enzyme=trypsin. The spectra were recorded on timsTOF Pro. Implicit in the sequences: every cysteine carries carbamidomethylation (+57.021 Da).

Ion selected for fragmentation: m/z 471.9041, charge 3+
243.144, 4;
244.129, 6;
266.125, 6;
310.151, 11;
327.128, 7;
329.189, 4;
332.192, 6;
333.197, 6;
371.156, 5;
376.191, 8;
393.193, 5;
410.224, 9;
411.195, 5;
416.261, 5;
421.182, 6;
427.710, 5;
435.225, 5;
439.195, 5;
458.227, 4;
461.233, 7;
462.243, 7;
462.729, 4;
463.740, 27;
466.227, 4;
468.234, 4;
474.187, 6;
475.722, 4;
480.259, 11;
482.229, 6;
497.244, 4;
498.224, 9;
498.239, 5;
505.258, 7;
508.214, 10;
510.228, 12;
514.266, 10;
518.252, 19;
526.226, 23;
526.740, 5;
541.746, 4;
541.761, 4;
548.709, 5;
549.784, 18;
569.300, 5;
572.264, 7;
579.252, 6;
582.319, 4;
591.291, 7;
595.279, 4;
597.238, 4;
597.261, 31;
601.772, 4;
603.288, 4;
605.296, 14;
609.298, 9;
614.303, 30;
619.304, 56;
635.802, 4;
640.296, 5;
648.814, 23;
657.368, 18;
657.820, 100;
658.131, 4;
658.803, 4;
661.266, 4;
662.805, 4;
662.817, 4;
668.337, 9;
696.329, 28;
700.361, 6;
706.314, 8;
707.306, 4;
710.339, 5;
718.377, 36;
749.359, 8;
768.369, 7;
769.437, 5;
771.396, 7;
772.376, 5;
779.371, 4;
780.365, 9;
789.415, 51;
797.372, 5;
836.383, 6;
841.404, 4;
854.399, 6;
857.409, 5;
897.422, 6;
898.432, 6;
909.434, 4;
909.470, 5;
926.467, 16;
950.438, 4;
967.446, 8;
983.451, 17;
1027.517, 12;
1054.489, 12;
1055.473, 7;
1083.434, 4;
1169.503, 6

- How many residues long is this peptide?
  Its length is 14 residues.

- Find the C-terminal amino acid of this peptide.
  It is lysine (K).

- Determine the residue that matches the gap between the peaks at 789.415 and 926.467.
  The difference is 137.052, which corresponds to histidine (H), residue mass 137.059.

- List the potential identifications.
  VSEATHAVTGEANK
Estimated probability: 99%

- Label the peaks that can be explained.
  [(243.144, "y2-H2O"), (244.129, "y2-NH3"), (310.151, "y6(2+)"), (332.192, "y3"), (439.195, "int(EATH)"), (461.233, "y4"), (463.740, "y9(2+)"), (466.227, "parent-NH3(3+)"), (468.234, "b10-H2O(2+)"), (505.258, "y10-H2O(2+)"), (514.266, "y10(2+)"), (518.252, "y5"), (541.761, "b11(2+)"), (549.784, "y11(2+)"), (605.296, "y12-H2O(2+)"), (614.303, "y12(2+)"), (619.304, "y6"), (648.814, "y13-H2O(2+)"), (657.820, "y13(2+)"), (668.337, "a7"), (696.329, "b7"), (700.361, "y7-H2O"), (718.377, "y7"), (771.396, "y8-H2O"), (772.376, "y8-NH3"), (789.415, "y8"), (909.434, "y9-NH3"), (926.467, "y9"), (1027.517, "y10")]

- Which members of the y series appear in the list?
  y3, y4, y5, y6, y7, y8, y9, y10, y11, y12 and y13.